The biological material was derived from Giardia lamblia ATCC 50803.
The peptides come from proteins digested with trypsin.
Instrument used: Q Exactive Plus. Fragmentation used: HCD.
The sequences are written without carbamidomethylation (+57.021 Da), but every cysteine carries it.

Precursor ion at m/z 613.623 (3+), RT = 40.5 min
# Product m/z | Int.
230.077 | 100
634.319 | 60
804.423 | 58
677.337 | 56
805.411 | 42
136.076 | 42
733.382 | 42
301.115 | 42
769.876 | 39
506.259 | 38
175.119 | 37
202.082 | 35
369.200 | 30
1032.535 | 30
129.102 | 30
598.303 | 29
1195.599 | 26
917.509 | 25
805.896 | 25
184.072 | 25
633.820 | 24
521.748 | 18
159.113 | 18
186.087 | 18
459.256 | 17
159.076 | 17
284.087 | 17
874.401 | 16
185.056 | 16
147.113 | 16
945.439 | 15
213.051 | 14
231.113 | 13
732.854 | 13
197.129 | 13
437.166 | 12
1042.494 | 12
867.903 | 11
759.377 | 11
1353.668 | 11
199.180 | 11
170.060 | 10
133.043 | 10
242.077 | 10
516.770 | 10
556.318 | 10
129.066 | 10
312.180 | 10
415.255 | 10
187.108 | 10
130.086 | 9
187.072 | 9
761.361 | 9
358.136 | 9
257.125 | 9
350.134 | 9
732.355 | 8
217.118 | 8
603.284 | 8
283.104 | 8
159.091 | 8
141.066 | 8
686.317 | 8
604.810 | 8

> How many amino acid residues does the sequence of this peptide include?
Peptide length = 17 residues.

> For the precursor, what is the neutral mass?
The value is 1837.847 Da, the product of (m/z − 1.00728) and 3.

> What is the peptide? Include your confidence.
NDAGQSAYDIAVQHGHR
Certainty: very high, 99%
Close rivals: none in contention

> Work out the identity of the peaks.
- y1, 175.119
- y2, 312.180
- y3, 369.200
- y4, 506.259
- y5, 634.319
- y6, 733.382
- y7, 804.423
- y8, 917.509
- y8^2+, 459.256
- y9, 1032.535
- y9^2+, 516.770
- y10, 1195.599
- y10^2+, 598.303
- y11^2+, 633.820
- y12, 1353.668
- y12^2+, 677.337
- y14^2+, 769.876
- b2, 230.077
- b3, 301.115
- b4, 358.136
- y13-H2O^2+, 732.355
- y13-NH3^2+, 732.854
- y14-NH3^2+, 761.361
- b2-NH3, 213.051
- b3-H2O, 283.104
- b3-NH3, 284.087
- a2, 202.082
- internal AG, 129.066
- internal SA-H2O, 141.066
- internal SA, 159.076
- internal GQ, 186.087
- internal DA, 187.072
- internal AGQ, 257.125
- internal AYD, 350.134
- internal SAYD, 437.166
- immonium Y, 136.076

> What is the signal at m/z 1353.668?
Ion y12 is the peak at m/z 1353.668: the last 12 residues (SAYDIAVQHGHR), charge 1+.

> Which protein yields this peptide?
Ankyrin repeat protein 1 (GL50803_00115478, A8BR64, Giardia intestinalis), residues 343 to 359.